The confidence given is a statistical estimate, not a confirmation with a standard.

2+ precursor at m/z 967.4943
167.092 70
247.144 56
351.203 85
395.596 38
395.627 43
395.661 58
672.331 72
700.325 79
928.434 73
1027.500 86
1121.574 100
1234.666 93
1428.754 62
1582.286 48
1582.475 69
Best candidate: VFMQH[Carbamidomethyl]IDVLENSLGFK
Certainty: 40%
Observed mass: 1932.974 Da
Identified fragments:
ion	m/z
y10	1121.574
y11	1234.666
b8	1027.500
y3	351.203
b5	700.325
b7	928.434
a5	672.331
y12	1428.754
b2	247.144

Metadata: Sample origin: Rattus norvegicus. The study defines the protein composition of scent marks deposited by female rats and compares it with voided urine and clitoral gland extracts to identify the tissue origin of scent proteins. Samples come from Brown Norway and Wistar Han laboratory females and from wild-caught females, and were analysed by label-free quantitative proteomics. Recorded for this sample: method: nanoLC-MS/MS, data-dependent acquisition, label-free. The protease here was trypsin.